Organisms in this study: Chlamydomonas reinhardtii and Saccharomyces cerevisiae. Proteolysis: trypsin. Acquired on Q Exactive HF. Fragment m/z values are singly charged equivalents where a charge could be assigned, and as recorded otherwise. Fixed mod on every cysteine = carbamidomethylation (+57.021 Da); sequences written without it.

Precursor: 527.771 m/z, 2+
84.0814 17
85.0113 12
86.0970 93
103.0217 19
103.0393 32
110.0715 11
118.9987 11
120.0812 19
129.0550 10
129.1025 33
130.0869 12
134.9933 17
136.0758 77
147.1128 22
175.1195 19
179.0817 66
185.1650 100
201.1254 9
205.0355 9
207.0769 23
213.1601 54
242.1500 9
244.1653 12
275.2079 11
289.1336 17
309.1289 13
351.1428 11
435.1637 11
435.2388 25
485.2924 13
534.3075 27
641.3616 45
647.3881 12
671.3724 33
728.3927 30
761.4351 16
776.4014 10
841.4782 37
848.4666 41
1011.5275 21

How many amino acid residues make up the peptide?
Peptide length = 8 residues.

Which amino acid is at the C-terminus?
K, lysine.

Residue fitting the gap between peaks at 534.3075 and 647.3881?
The gap comes to 113.0806. The residue that fits is leucine or isoleucine (L/I), residue mass 113.0841.

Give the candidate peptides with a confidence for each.
[Carbamyl]-YSNLVCKK
Reliability: probable, 90%

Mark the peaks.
{"imm K-NH3": 84.08, "imm L/I": 86.10, "y1-H2O": 129.10, "y1-NH3": 130.09, "imm Y": 136.08, "y1": 147.11, "a1": 179.08, "LV-CO internal": 185.17, "b1": 207.08, "LV internal": 213.16, "y2": 275.21, "CK internal": 289.13, "y3": 435.24, "y4": 534.31, "y5": 647.39, "y6": 761.44, "y7": 848.47}